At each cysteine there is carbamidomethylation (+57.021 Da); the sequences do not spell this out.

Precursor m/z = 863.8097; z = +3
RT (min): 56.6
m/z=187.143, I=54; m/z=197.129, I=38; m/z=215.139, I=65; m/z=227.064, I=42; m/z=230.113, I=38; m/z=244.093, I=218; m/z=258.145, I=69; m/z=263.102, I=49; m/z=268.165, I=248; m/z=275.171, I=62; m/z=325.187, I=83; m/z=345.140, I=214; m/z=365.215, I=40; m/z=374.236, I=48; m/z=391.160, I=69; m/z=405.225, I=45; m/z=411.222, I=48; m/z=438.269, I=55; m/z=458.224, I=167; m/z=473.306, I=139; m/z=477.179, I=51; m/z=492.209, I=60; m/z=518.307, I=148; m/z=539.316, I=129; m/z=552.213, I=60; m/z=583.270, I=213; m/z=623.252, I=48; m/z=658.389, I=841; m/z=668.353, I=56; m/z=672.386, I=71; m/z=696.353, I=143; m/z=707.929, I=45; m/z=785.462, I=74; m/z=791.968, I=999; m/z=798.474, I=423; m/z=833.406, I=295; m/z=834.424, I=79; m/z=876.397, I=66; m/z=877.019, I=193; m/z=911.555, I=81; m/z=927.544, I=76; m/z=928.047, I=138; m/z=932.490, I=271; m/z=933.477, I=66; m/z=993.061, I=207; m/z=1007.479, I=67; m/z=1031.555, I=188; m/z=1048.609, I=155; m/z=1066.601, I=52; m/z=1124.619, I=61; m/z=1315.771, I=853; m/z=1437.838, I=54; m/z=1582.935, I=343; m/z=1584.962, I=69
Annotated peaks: 275.171 is y2 +QK | 374.236 is y3 +V | 473.306 is y4 +V | 798.474 is y7 +PID | 911.555 is y8 +L | 1048.609 is y9 +H | 1315.771 is y12 +PGI | 658.389 is y12^2 | 707.929 is y13^2 +V | 1582.935 is y15 +PA | 791.968 is y15^2 | 877.019 is y17^2 +GI | 927.544 is y18^2 +T | 993.061 is y19^2 +M | 1066.601 is y20^2 +F | 215.139 is b2 +IT | 458.224 is b4 +QD | 1007.479 is b9 | 258.145 is y2-17 | 197.129 is b2-18 | 325.187 is b3-18 | 876.397 is b8-18 | 187.143 is a2 | 230.113 is internal TQ | 244.093 is internal QD | 263.102 is internal DF | 268.165 is internal GIP | 345.140 is internal TQD | 365.215 is internal PAVP | 391.160 is internal QDF | 405.225 is internal PGIH | 492.209 is internal TQDF | 518.307 is internal PGIHL | 928.047 is y18^2+i
Likeliest peptide: ITQDFMTGIPAVPGIHLPIDVVQK - 99%
Modifications: none
Monoisotopic mass: 2588.4036 Da
Mass error: +1.4 ppm
Matched intensity: 76%
Backbone bonds with an ion: 14 of 23
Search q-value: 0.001
Specificity: one end was not made by the enzyme

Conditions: The sample analysed here came from Nezara viridula. Recorded for this sample: material: salivary glands; sex and stage: mature female; extract: soluble protein extract, trypsin digest. The proteins underwent trypsin digestion. Mass spectrometer: Q Exactive Plus.